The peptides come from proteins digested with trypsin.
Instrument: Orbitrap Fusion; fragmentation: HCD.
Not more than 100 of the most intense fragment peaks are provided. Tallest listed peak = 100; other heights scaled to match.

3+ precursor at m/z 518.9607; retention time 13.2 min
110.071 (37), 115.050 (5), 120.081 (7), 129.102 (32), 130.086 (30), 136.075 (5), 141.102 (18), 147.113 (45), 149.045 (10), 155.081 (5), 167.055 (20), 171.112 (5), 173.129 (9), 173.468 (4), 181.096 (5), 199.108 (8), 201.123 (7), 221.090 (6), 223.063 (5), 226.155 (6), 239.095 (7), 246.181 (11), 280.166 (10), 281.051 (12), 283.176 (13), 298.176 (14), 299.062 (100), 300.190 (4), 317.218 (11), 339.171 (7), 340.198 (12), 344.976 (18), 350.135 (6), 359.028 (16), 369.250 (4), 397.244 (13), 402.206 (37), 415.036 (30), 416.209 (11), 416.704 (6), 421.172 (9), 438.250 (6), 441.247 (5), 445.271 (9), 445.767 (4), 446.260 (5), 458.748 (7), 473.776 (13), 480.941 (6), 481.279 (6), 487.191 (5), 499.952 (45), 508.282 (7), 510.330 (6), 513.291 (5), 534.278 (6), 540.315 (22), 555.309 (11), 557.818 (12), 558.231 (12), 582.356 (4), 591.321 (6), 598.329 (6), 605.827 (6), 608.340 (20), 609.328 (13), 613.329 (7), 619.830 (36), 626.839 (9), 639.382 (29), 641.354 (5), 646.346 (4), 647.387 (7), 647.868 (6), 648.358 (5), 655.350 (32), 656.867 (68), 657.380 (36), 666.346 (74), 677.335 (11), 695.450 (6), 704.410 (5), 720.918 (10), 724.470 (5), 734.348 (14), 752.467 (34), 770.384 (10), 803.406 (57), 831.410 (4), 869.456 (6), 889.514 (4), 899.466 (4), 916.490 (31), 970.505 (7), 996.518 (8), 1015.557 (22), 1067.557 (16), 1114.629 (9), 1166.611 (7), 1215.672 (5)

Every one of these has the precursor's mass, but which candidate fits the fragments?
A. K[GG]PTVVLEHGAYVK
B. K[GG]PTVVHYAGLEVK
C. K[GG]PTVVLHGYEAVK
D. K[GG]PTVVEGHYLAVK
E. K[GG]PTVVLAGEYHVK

C, i.e. K[GG]PTVVLHGYEAVK. Matched fragment ions of the b and y series: 19 for A, 18 for B, 27 for C, 18 for D and 19 for E.

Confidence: 99%
Fragment matches: 666.346 (y6+), 656.867 (y12++), 803.406 (y7+), 147.113 (y1+), 402.206 (y7++), 110.071 (imm(H)), 619.830 (b10++), 752.467 (b6+), 129.102 (y1-H2O+), 655.350 (b11++), 916.490 (y8+), 130.086 (y1-NH3+), 639.382 (b5+), 540.315 (b4+), 1015.557 (y9+), 608.340 (y11++), 298.176 (PTV internal), 397.244 (PTVV internal), 609.328 (y5+), 473.776 (b8++), 340.198 (b2+), 557.818 (y10++), 555.309 (b9++), 246.181 (y2+), 317.218 (y3+), 280.166 (PTV-H2O internal), 445.271 (b7++), 173.129 (TV-CO internal), 1114.629 (y10+), 421.172 (GYEA internal), 199.108 (PT internal), 201.123 (TV internal), 647.387 (PTVVLH internal), 508.282 (y9++), 458.748 (y8++), 350.135 (GYE internal), 510.330 (PTVVL internal), 647.868 (y12-H2O++), 221.090 (GY internal), 438.250 (y12+++), 487.191 (HGYE internal), 441.247 (b3+), 724.470 (a6+), 171.112 (AV internal), 446.260 (y4+), 136.075 (imm(Y)), 1215.672 (y11+), 181.096 (PT-H2O internal), 648.358 (y12-NH3++), 899.466 (y8-NH3+), 646.346 (b11-H2O++), 300.190 (y3-NH3+)